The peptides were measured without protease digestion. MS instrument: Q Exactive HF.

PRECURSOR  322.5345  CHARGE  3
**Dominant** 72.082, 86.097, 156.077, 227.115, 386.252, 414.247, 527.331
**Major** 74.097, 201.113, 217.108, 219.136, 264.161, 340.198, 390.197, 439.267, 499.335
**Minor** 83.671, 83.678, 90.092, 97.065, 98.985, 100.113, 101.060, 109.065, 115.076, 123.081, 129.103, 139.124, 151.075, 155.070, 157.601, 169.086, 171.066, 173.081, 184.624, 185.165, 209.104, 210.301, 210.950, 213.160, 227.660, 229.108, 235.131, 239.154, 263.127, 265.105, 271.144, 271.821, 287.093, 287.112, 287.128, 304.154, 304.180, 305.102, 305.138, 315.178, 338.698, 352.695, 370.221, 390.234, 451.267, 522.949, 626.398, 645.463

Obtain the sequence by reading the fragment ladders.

The precursor m/z of 322.5345 at charge 3+ translates to a neutral mass of 964.582 Da.

From a start of water plus a proton (19.018), the y ions read from the C-terminal end:
y1 156.077: +137.059 = H
y2 227.115: +71.038 = A
y3 340.198: +113.083 = L/I
y4 439.267: +99.069 = V
Last y ion to whole peptide (MH+): 526.32 = a gap that this step does not resolve

The b series is read from the N-terminus and starts from a proton (1.007):
b 315.178: +314.171 = a gap (could be K + W, in either order)
b 414.247: +99.069 = V
b 527.331: +113.084 = L/I
b 626.398: +99.067 = V
Final b -> MH+ less water: 321.18 = a gap that this step does not resolve

So far the sequence reads (314.171 Da)VLVLAH, with masses in place of the unread parts. L is written for L/I.

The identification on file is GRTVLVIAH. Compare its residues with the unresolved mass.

314.171 = GRT (calculated 314.170)
The whole peptide comes to 964.582 Da, against 964.582 measured.

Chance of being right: 99%
Fragment assignments: 72.082: imm V, 86.097: imm L/I, 156.077: y1, 185.165: VL-28 internal, 209.104: y2-18, 213.160: VL internal, 227.115: y2, 315.178: b3, 340.198: y3, 386.252: a4, 414.247: b4, 439.267: y4, 499.335: a5, 527.331: b5, 626.398: b6